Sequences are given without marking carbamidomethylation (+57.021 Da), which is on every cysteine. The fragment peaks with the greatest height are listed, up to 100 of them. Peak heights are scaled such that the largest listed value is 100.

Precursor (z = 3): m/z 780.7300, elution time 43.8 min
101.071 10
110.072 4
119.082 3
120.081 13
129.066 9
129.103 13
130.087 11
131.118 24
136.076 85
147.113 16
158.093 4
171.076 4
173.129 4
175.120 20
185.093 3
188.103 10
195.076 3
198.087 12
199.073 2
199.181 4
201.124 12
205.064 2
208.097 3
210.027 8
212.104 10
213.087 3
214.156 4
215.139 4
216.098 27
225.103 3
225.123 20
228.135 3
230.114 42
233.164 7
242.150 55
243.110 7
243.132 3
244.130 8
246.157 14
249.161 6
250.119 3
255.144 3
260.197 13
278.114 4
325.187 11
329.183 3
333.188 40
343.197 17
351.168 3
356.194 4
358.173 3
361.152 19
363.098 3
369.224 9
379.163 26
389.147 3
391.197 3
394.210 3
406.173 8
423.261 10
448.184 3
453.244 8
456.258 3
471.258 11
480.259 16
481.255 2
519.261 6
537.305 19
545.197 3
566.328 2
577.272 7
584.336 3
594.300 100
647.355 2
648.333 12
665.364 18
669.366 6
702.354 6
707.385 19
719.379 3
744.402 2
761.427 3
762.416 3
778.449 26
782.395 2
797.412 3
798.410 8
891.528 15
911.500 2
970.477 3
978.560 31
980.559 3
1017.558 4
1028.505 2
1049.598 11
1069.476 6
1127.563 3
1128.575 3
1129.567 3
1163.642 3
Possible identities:
- IQTQISSGM[Oxidation]TNNASLLQNYLK: 90%
PTMs: oxidation on M9
Monoisotopic mass: 2339.1791 Da
Precursor mass error: -4.7 ppm
Bonds covered: 14 of 20
Organism: Homo sapiens
Precursor neutral mass: 2339.168 Da
Stretches of unproven order: I1-Q2, S6-N11
Peak annotations: imm. Q 101.071; y1-H2O+ 129.103; y1-NH3+ 130.087; imm. Y 136.076; y1+ 147.113; int IS-CO 173.129; int TN-CO 188.103; int TN-H2O 198.087; int IS 201.124; int GM[Oxidation] 205.064; int QT-H2O 212.104; a2+ 214.156; int TN 216.098; b2-NH3+ 225.123; int QT 230.114; b2+ 242.150; int QN 243.110; int NY-CO 250.119; y2+ 260.197; int NY 278.114; b3-H2O+ 325.187; int QIS 329.183; y5++ 333.188; b3+ 343.197; int LQN 356.194; int QTQ 358.173; int NYL 391.197; int QNY 406.173; y3+ 423.261; b4-H2O+ 453.244; b4+ 471.258; y4+ 537.305; b5-H2O+ 566.328; b5+ 584.336; y5-NH3+ 648.333; y5+ 665.364; y6-NH3+ 761.427; y6+ 778.449; b8-H2O+ 797.412; y7+ 891.528; y8+ 978.560; y9+ 1049.598; y10+ 1163.642

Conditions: The material is from Homo sapiens. The peptides result from digestion with trypsin. Dissociation method: HCD.